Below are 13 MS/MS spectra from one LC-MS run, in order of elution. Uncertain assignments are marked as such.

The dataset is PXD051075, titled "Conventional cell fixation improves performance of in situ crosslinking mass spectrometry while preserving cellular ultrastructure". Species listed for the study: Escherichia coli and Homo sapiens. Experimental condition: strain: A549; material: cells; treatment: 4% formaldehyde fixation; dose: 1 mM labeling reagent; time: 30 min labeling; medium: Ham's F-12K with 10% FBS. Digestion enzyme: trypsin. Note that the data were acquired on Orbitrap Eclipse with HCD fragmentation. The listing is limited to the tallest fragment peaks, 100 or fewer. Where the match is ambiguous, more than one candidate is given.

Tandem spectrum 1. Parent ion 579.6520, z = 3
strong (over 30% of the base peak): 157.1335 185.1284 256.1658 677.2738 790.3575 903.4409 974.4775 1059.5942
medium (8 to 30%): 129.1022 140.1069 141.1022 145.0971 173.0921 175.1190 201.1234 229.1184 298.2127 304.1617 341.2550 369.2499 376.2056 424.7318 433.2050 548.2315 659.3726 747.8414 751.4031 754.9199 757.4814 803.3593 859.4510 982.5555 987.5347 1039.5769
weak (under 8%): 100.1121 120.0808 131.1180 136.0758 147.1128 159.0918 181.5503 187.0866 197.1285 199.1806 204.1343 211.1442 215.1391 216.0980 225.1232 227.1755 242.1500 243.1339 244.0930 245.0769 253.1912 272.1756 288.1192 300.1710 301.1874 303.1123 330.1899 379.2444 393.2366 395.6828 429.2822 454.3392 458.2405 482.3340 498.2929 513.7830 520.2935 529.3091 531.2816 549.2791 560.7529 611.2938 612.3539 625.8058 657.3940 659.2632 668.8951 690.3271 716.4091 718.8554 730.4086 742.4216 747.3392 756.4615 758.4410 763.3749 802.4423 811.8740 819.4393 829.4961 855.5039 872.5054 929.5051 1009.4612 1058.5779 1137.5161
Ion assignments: 147.11 y1 | 301.19 y3 | 429.28 y4 | 657.39 y6 | 756.46 y7 | 982.56 y9 | 1039.58 y10 | 520.29 y10 2+ | 612.35 y11 2+ | 668.90 y12 2+ | 754.92 y14 2+ | 819.44 y15 2+ | 229.12 b2 | 129.10 y1-H2O | 201.12 a2
Shortlist:
* VEGDLK(+56.03)GPEVDIKGPK, probability 20%
* VEGDLK(+56.03)GPEVDLKGPK, probability 20%
The sequence fits with Ile and with Leu.

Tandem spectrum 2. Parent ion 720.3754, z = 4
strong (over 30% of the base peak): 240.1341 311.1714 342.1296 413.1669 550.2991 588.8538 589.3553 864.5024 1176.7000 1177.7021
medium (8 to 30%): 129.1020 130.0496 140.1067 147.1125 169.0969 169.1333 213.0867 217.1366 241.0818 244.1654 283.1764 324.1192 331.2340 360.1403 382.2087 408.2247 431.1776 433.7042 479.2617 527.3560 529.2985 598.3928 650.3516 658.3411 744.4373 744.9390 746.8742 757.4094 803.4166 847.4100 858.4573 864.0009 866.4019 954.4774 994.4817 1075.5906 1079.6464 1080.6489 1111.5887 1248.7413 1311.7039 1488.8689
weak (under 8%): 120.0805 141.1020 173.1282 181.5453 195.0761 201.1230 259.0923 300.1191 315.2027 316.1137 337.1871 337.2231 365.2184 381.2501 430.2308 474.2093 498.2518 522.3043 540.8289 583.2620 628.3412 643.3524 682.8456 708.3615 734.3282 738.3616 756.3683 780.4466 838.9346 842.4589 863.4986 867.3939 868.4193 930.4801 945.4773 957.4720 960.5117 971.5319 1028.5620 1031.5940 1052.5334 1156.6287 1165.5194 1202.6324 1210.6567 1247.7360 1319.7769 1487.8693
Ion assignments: 147.11 y1 | 244.17 y2 | 315.20 y3 | 430.23 y4 | 529.30 y5 | 658.34 y6 | 757.41 y7 | 858.46 y8 | 1028.56 y10 | 1202.63 y12 | 866.40 b7 | 433.70 b7 2+ | 682.85 b12 2+ | 746.87 b13 2+ | 498.25 b13 3+ | 803.42 b14 2+ | 838.93 b15 2+ | 954.48 b18 2+ | 129.10 y1-H2O | 738.36 b13-NH3 2+ | 945.48 b18-H2O 2+ | 1052.53 b20-H2O 2+
Shortlist:
* KNHEEEVKGLQ(+0.98)AQIASSGLTVEVDAPK, probability 65%
* KN(+0.98)HEEEVKGLQAQIASSGLTVEVDAPK, probability 25%
* KNHEEEVKGLQAQ(+0.98)IASSGLTVEVDAPK, probability 5%
Positional isomers that this scan does not fully resolve.

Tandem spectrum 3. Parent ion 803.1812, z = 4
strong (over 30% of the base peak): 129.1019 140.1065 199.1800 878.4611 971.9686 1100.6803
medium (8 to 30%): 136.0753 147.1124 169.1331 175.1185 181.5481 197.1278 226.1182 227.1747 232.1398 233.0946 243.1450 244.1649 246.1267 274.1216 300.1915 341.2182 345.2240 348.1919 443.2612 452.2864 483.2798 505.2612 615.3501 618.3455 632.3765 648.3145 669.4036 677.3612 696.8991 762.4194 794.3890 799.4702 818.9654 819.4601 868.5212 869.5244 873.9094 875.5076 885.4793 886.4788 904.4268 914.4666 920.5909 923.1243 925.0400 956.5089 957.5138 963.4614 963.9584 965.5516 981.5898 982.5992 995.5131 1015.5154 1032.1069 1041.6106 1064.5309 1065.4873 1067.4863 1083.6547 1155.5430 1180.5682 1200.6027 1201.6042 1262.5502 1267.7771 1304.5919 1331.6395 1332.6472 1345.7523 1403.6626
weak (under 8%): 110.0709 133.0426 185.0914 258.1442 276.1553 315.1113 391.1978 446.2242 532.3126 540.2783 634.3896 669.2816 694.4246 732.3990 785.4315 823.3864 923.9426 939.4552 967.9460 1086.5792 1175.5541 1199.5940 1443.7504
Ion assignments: 147.11 y1 | 276.16 y2 | 505.26 y4 | 618.35 y5 | 878.46 y7 | 1015.52 y8 | 1175.55 y9 | 1304.59 y10 | 1403.66 y11 | 823.39 y13 2+ | 873.91 y14 2+ | 971.97 y16 2+ | 648.31 y16 3+ | 914.47 y22 3+ | 227.17 b2 | 341.22 b3 | 920.59 b8 | 1083.65 b9 | 1267.78 b10 | 634.39 b10 2+ | 732.40 b18 3+ | 129.10 y1-H2O | 258.14 y2-H2O | 963.46 y16-NH3 2+ | 452.29 b4-NH3 | 199.18 a2 | 532.31 int K(+56.03)YK(+56.03) | 540.28 int PVTNQ | 615.35 int PGLK(+56.03)Y | 799.47 int PGLK(+56.03)YK(+56.03) | 110.07 H immonium | 133.04 C(cam) immonium | 136.08 Y immonium | 963.96 y16-NH3 2+ 13C
Shortlist:
* LLNKPGLK(+56.03)YK(+56.03)PVTNQVEC(+57.02)HPYLTQEK, probability 80%
* LLNK(+56.03)PGLKYK(+56.03)PVTNQVEC(+57.02)HPYLTQEK, probability 5%
Positional isomers that this scan does not fully resolve.

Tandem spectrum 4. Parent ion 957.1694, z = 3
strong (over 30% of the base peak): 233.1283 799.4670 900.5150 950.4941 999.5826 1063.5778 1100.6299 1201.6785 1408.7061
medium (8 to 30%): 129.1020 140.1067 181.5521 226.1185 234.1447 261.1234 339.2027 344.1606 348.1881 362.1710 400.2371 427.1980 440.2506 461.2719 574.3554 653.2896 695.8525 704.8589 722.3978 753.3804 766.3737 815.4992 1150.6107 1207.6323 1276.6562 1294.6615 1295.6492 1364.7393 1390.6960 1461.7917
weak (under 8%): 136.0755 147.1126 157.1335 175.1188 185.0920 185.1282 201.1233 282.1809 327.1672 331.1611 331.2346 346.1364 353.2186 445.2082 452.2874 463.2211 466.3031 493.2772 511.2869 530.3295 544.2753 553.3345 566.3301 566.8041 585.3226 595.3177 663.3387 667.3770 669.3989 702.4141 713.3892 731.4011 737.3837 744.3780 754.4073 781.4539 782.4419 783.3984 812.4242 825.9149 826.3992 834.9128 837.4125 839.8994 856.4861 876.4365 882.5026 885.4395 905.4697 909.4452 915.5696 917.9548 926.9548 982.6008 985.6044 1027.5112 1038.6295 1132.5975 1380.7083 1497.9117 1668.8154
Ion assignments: 147.11 y1 | 234.14 y2 | 348.19 y3 | 461.27 y4 | 574.36 y5 | 702.41 y6 | 799.47 y7 | 400.24 y7 2+ | 900.52 y8 | 999.58 y9 | 1100.63 y10 | 1201.68 y11 | 1364.74 y12 | 1461.79 y13 | 731.40 y13 2+ | 185.13 b2 | 950.49 b8 | 1063.58 b9 | 1150.61 b10 | 1207.63 b11 | 1294.66 b12 | 1408.71 b13 | 704.86 b13 2+ | 753.38 b14 2+ | 1668.82 b15 | 834.91 b15 2+ | 885.44 b16 2+ | 129.10 y1-H2O | 331.16 y3-NH3 | 781.45 y7-H2O | 782.44 y7-NH3 | 882.50 y8-H2O | 722.40 y13-H2O 2+ | 1132.60 b10-H2O | 566.80 b10-H2O 2+ | 595.32 b11-H2O 2+ | 1276.66 b12-H2O | 1390.70 b13-H2O | 695.85 b13-H2O 2+ | 744.38 b14-H2O 2+ | 825.91 b15-H2O 2+ | 826.40 b15-NH3 2+ | 876.44 b16-H2O 2+ | 926.95 b17-H2O 2+ | 1027.51 b19-NH3 2+ | 157.13 a2 | 201.12 int LS | 226.12 int PQ | 233.13 int PY-CO | 261.12 int PY | 327.17 int TPQ | 339.20 int PQI | 344.16 int PYT-H2O | 346.14 int SGSN | 362.17 int PYT | 440.25 int TPQI | 452.29 int PQII | 463.22 int PYTT | 566.33 int PQIIN | 136.08 Y immonium
Shortlist:
* IAESNHIK(+57.02)LSGSNPYTTVTPQIINSK, probability 50%
* IAESNH(+57.02)IKLSGSNPYTTVTPQIINSK, probability 15%
Positional isomers that this scan does not fully resolve.

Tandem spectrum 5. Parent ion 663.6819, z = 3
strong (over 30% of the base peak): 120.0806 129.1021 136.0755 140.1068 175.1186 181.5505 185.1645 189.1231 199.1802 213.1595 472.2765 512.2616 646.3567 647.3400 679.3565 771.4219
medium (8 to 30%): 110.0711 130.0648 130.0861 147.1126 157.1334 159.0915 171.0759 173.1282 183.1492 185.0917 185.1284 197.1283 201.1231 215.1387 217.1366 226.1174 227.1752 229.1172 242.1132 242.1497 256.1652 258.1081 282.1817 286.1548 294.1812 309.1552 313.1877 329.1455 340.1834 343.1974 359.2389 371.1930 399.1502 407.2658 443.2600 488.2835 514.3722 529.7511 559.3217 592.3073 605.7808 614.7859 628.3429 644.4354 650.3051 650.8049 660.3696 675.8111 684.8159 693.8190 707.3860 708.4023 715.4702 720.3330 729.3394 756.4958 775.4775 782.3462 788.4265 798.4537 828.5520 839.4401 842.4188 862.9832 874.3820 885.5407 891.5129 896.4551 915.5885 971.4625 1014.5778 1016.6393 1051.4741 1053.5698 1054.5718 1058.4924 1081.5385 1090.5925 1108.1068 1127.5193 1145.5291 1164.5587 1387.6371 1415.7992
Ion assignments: 189.12 y2 | 213.16 b2 | 407.27 b4 | 707.39 b6 | 891.51 b7 | 1054.57 b8 | 592.31 b9 2+ | 185.16 a2 | 136.08 Y immonium | 159.09 W immonium
Shortlist:
* VLPPNWK(+56.03)YESSTASALVA, probability 40%

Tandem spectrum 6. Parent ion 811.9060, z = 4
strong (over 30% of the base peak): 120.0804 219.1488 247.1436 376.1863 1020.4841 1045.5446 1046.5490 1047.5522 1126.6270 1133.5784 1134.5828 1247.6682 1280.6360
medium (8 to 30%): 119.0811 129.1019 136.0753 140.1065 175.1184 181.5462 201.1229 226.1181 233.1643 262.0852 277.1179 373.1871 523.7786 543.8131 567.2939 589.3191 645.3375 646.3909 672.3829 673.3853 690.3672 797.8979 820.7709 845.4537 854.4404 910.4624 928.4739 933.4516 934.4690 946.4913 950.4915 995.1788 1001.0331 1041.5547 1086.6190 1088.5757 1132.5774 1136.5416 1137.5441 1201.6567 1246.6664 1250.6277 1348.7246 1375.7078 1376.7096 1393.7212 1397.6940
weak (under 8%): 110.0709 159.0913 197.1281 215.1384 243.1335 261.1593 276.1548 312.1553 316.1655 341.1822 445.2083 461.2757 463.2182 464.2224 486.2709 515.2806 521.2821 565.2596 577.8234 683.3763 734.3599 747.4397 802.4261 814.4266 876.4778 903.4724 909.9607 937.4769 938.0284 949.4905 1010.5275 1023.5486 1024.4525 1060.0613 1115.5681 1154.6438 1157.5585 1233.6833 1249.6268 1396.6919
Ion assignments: 175.12 y1 | 645.34 y5 | 845.45 y7 | 1126.63 y10 | 797.90 y14 2+ | 854.44 y15 2+ | 1010.53 y18 2+ | 1060.06 y19 2+ | 995.18 y26 3+ | 262.09 b2 | 1246.67 y11-NH3 | 909.96 y16-NH3 2+ | 110.07 H immonium | 120.08 F immonium | 910.46 y16-NH3 2+ 13C
Shortlist:
* TC(+57.02)FETFPDKVAIQLN(+0.98)DTHPALSIPELMR, probability 85%
Mods: carbamidomethylation on C2 and deamidation on N15
Explained intensity: 13%
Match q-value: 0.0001

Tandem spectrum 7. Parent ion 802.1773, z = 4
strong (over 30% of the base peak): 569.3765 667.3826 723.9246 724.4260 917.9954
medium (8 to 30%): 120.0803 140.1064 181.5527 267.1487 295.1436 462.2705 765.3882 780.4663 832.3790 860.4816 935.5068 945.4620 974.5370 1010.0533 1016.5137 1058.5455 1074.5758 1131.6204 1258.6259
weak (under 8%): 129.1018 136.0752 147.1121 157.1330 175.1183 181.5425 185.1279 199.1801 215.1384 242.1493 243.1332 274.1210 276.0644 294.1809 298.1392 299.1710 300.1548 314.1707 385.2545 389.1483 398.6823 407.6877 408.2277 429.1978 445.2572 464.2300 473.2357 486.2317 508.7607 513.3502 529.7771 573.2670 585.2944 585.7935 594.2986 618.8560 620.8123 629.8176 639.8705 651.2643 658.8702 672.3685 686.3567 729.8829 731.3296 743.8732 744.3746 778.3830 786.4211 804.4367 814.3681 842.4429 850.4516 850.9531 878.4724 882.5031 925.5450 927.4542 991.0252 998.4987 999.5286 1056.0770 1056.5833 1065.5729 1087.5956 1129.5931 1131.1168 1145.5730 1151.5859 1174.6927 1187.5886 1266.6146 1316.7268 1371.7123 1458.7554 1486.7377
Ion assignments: 175.12 y1 | 385.25 y3 | 569.38 y4 | 882.50 y7 | 618.86 y10 2+ | 667.38 y11 2+ | 445.26 y11 3+ | 723.92 y12 2+ | 780.47 y13 2+ | 860.48 y14 2+ | 918.00 y15 2+ | 974.54 y16 2+ | 1010.05 y17 2+ | 1074.58 y18 2+ | 1131.12 y19 2+ | 486.23 b5 | 573.27 b6 | 731.33 b8 | 832.38 b9 | 945.46 b10 | 473.24 b10 2+ | 1058.55 b11 | 529.78 b11 2+ | 1187.59 b12 | 594.30 b12 2+ | 1258.63 b13 | 629.82 b13 2+ | 1371.71 b14 | 686.36 b14 2+ | 1486.74 b15 | 743.87 b15 2+ | 1316.73 y11-NH3 | 658.87 y11-NH3 2+ | 1065.57 y18-H2O 2+ | 814.37 b9-H2O | 407.69 b9-H2O 2+ | 927.45 b10-H2O | 464.23 b10-H2O 2+ | 585.29 b12-H2O 2+ | 620.81 b13-H2O 2+ | 157.13 int AL-CO | 185.13 int AL | 215.14 int TL | 243.13 int LE | 274.12 int C(+57.02)I | 276.06 int DC(+57.02) | 300.15 int DK(+56.03) | 314.17 int LEA | 389.15 int LDC(+57.02) | 429.20 int EALD | 585.79 b12-H2O 2+ 13C | 724.43 y12 2+ 13C | 744.37 b15 2+ 13C | 1131.62 y19 2+ 13C
Shortlist:
* KDGNASGTTLLEALDC(+57.02)ILPPTRPTDK(+56.03)PLR, probability 90%
Mods: carbamidomethylation on C16 and propionylation on K26
Explained intensity: 72%
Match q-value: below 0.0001

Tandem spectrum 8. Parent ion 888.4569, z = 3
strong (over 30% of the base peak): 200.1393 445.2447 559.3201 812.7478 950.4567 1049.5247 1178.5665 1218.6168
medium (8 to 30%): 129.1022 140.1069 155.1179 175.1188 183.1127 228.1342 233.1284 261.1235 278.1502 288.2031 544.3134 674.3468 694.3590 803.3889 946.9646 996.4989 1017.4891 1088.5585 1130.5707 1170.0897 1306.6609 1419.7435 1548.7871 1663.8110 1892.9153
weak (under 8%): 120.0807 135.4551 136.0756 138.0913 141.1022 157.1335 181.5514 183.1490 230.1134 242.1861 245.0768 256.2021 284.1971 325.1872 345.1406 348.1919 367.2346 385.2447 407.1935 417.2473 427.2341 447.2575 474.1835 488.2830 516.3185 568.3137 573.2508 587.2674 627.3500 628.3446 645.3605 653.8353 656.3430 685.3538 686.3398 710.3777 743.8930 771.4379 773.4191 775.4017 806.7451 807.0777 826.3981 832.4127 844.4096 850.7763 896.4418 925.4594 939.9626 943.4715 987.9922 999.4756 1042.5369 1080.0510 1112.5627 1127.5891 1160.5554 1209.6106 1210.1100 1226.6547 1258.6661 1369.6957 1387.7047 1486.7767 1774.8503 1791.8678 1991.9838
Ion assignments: 175.12 y1 | 288.20 y2 | 417.25 y3 | 488.28 y4 | 559.32 y5 | 674.35 y6 | 803.39 y7 | 950.46 y8 | 1049.52 y9 | 1178.57 y10 | 1306.66 y11 | 653.84 y11 2+ | 1419.74 y12 | 710.38 y12 2+ | 1548.79 y13 | 1663.81 y14 | 832.41 y14 2+ | 1791.87 y15 | 896.44 y15 2+ | 1892.92 y16 | 946.96 y16 2+ | 1991.98 y17 | 996.50 y17 2+ | 1170.09 y19 2+ | 1218.62 y20 2+ | 812.75 y20 3+ | 228.13 b2 | 325.19 b3 | 771.44 b6 | 1160.56 y10-H2O | 1774.85 y15-NH3 | 987.99 y17-NH3 2+ | 1209.61 y20-H2O 2+ | 1210.11 y20-NH3 2+ | 200.14 a2 | 230.11 int TQ | 233.13 int PY-CO | 242.19 int LK | 245.08 int DE | 256.20 int K(+56.03)V-CO | 261.12 int PY | 284.20 int K(+56.03)V | 345.14 int TQD | 348.19 int YK(+56.03) | 367.23 int K(+56.03)VT-H2O | 385.24 int K(+56.03)VT | 445.24 int PYK(+56.03) | 447.26 int YK(+56.03)V | 474.18 int TQDE | 544.31 int PYK(+56.03)V | 645.36 int PYK(+56.03)VT | 773.42 int PYK(+56.03)VTQ | 120.08 F immonium | 136.08 Y immonium
Shortlist:
* NLPYK(+56.03)VTQDELKEVFEDAAEIR, probability 90%
Mods: propionylation on K5
Explained intensity: 77%
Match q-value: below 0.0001

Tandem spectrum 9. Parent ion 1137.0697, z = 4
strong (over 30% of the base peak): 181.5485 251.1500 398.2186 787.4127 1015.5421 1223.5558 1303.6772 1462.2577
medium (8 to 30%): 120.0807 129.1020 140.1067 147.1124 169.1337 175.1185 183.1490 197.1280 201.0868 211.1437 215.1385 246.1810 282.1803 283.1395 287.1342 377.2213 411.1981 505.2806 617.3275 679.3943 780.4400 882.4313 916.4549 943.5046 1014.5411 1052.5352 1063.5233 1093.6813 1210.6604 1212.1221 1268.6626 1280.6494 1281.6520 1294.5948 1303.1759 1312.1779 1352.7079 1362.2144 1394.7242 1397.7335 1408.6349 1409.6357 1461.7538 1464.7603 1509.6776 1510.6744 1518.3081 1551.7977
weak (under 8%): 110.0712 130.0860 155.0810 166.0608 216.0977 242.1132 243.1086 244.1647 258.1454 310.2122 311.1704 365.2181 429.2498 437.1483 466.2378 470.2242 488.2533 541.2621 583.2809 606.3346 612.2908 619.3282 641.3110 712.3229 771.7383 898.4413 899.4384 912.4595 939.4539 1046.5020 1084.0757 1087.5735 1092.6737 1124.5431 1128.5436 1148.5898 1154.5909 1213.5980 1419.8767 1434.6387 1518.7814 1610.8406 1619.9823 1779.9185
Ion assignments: 147.11 y1 | 246.18 y2 | 377.22 y3 | 505.28 y4 | 619.33 y5 | 787.41 y7 | 916.45 y8 | 1063.52 y9 | 1223.56 y10 | 1294.59 y11 | 1408.63 y12 | 1509.68 y13 | 251.15 b2 | 398.22 b3 | 679.39 b6 | 780.44 b7 | 943.50 b8 | 1014.54 b9 | 1210.66 b11 | 1015.54 b18 2+ | 1084.08 b19 2+ | 1148.59 b20 2+ | 1362.21 b24 2+ | 1397.73 b25 2+ | 1462.26 b26 2+ | 1518.78 b27 2+ | 129.10 y1-H2O | 130.09 y1-NH3 | 488.25 y4-NH3 | 898.44 y8-H2O | 1046.50 y9-NH3 | 1303.68 b23-H2O 2+ | 169.13 int PV-CO | 183.15 int PL-CO | 197.13 int PV | 201.09 int AE | 211.14 int PL | 215.14 int IT | 216.10 int TN | 243.11 int NQ | 258.15 int SVA | 282.18 int PLA | 283.14 int PAN | 287.13 int TNA | 310.21 int PVI | 411.20 int PANQ | 429.25 int FPLA | 437.15 int C(+57.02)FE | 617.33 int PLATYA | 641.31 int PANQMV | 110.07 H immonium | 120.08 F immonium | 899.44 y8-H2O 13C | 1409.64 y12 13C
Shortlist:
* IHFPLATYAPVISAEK(+57.02)AYHEQLSVAEITNAC(+57.02)FEPANQMVK, probability 60%

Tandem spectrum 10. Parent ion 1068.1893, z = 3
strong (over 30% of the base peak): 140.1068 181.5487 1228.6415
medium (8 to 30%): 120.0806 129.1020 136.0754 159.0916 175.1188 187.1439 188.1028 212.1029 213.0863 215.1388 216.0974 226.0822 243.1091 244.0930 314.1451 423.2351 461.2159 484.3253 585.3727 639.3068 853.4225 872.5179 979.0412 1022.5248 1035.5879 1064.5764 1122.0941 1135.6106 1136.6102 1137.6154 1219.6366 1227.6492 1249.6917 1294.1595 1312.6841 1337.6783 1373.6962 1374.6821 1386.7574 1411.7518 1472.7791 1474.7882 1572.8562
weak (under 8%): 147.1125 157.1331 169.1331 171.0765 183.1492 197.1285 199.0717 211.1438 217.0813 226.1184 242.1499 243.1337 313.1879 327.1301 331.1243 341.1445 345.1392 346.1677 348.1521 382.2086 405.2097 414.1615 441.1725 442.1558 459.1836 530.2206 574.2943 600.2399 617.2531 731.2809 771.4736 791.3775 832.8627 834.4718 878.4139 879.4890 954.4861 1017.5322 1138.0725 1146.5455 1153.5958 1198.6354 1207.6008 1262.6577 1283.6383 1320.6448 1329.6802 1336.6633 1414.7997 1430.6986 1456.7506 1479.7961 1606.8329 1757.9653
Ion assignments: 175.12 y1 | 423.24 y3 | 639.31 y5 | 1022.52 y9 | 1135.61 y10 | 1472.78 y13 | 1757.97 y15 | 879.49 y15 2+ | 1122.09 y20 2+ | 216.10 b2 | 331.12 b3 | 459.18 b4 | 530.22 b5 | 617.25 b6 | 199.07 b2-NH3 | 441.17 b4-H2O | 442.16 b4-NH3 | 188.10 a2 | 327.13 int PDN | 345.14 int TDQ | 120.08 F immonium
Shortlist:
* NTDQASMPDNTAAQK(+58.01)VSHLLGINVTDFTR, probability 70%

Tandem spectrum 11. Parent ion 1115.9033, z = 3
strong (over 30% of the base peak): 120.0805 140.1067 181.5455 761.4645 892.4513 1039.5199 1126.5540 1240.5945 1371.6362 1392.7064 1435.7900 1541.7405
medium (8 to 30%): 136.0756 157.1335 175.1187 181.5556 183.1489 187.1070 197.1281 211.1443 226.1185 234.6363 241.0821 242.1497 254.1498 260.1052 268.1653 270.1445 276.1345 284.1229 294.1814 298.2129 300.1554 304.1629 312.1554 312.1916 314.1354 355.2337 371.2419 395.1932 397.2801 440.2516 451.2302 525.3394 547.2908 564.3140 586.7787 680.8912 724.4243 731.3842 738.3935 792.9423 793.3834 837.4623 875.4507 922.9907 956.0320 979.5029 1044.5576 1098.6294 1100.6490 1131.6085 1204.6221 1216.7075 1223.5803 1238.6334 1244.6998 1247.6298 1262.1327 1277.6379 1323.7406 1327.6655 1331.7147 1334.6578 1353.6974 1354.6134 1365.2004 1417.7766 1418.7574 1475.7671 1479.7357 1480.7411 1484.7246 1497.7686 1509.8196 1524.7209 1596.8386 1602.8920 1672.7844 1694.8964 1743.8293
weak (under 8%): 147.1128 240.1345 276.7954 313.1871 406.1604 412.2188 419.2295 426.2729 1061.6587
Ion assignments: 175.12 y1 | 304.16 y2 | 451.23 y3 | 226.12 y3 2+ | 564.31 y4 | 793.38 y6 | 892.45 y7 | 1039.52 y8 | 1126.55 y9 | 1240.59 y10 | 1371.64 y11 | 1484.72 y12 | 1541.74 y13 | 1672.78 y14 | 1743.83 y15 | 397.28 b3 | 525.34 b4 | 761.46 b6 | 1131.61 b10 | 1244.70 b11 | 1418.76 b13 | 1602.89 b14 | 837.46 b15 2+ | 547.29 y4-NH3 | 1354.61 y11-NH3 | 1524.72 y13-NH3 | 792.94 b14-H2O 2+ | 1044.56 b19-H2O 2+ | 1216.71 a11 | 260.11 int AMG | 298.21 int LK(+56.03) | 313.19 int K(+56.03)Q | 314.14 int PDT | 426.27 int LK(+56.03)Q | 120.08 F immonium
Shortlist:
* VLK(+56.03)QVHPDTGISSK(+56.03)AMGIMNSFVNDIFER, probability 90%
Mods: propionylation on K3 and propionylation on K14
Explained intensity: 42%
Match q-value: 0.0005

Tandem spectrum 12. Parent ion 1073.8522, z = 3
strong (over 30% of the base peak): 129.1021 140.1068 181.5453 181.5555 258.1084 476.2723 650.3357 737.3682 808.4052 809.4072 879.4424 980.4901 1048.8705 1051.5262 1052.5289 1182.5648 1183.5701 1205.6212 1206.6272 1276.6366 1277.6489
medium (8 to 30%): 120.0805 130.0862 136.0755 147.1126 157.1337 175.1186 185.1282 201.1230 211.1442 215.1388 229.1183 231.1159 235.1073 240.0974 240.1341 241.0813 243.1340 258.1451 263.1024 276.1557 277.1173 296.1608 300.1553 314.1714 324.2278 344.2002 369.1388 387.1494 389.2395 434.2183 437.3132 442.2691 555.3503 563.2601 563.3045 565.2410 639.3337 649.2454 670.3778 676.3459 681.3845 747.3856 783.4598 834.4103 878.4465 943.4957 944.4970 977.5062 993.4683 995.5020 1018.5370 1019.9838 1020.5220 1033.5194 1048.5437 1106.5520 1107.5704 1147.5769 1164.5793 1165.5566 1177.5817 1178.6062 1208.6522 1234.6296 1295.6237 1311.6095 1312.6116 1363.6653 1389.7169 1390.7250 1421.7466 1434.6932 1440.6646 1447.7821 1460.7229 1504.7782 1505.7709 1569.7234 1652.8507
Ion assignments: 147.11 y1 | 276.16 y2 | 389.24 y3 | 476.27 y4 | 563.30 y5 | 650.34 y6 | 737.37 y7 | 808.41 y8 | 879.44 y9 | 980.49 y10 | 1051.53 y11 | 1182.56 y12 | 1311.61 y13 | 229.12 b2 | 670.38 b5 | 783.46 b6 | 943.50 b7 | 1106.55 b8 | 1205.62 b9 | 1504.78 b12 | 129.10 y1-H2O | 130.09 y1-NH3 | 258.15 y2-H2O | 1033.52 y11-H2O | 201.12 a2 | 300.16 int ALD | 369.14 int EQE-H2O | 387.15 int EQE | 442.27 int KEK(+56.03) | 555.35 int IKEK(+56.03) | 120.08 F immonium | 136.08 Y immonium | 809.41 y8 13C | 1052.53 y11 13C | 1183.57 y12 13C | 1206.63 b9 13C | 1312.61 y13 13C | 1505.77 b12 13C
Shortlist:
* DIKEK(+56.03)LC(+57.02)YVALDFEQEMATAASSSSLEK, probability 60%
* DIK(+56.03)EKLC(+57.02)YVALDFEQEMATAASSSSLEK, probability 30%
Positional isomers that this scan does not fully resolve.

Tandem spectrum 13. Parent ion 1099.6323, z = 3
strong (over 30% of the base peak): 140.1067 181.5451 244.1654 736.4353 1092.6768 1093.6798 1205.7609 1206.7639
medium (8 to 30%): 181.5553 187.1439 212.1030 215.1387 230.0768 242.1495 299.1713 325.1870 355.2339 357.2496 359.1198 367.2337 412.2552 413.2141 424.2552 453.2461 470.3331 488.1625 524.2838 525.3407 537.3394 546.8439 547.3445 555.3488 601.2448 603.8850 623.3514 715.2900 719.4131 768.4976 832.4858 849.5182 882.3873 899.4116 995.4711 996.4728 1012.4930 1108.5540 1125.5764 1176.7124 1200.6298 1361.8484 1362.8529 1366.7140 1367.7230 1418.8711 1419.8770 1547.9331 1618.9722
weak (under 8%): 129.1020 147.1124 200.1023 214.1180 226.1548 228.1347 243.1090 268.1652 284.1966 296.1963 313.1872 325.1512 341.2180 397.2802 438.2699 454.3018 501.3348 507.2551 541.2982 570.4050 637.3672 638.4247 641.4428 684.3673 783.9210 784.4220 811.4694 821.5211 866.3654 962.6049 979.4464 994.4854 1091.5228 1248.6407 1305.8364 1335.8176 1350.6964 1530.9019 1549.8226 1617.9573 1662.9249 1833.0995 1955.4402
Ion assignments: 147.11 y1 | 244.17 y2 | 357.25 y3 | 470.33 y4 | 768.50 y7 | 1092.68 y10 | 546.84 y10 2+ | 1205.76 y11 | 1361.85 y13 | 1418.87 y14 | 1617.96 y16 | 230.08 b2 | 359.12 b3 | 488.16 b4 | 601.24 b5 | 715.29 b6 | 899.41 b7 | 1012.49 b8 | 1125.58 b9 | 1366.71 b11 | 783.92 b13 2+ | 129.10 y1-H2O | 226.15 y2-H2O | 882.39 b7-NH3 | 994.49 b8-H2O | 995.47 b8-NH3 | 1108.55 b9-NH3 | 1549.82 b13-NH3 | 214.12 int GGV | 243.11 int QGG | 284.20 int LLG | 299.17 int QAV | 313.19 int IAQ | 325.19 int LPN | 341.22 int GK(+56.03)V | 355.23 int LGK(+56.03) | 367.23 int GVLP | 397.28 int AVLL | 412.26 int LNK(+56.03) | 424.26 int VLPN | 438.27 int LPNI | 453.25 int PNIQ | 454.30 int LGK(+56.03)V | 524.28 int PNIQA | 525.34 int LNK(+56.03)L | 541.30 int ELNK(+56.03) | 623.35 int PNIQAV | 784.42 b13 2+ 13C | 996.47 b8-NH3 13C | 1206.76 y11 13C | 1362.85 y13 13C | 1367.72 b11 13C | 1419.88 y14 13C
Shortlist:
* NDEELNK(+56.03)LLGK(+56.03)VTIAQGGVLPNIQAVLLPK, probability 90%
Mods: propionylation on K7 and propionylation on K11
Explained intensity: 56%
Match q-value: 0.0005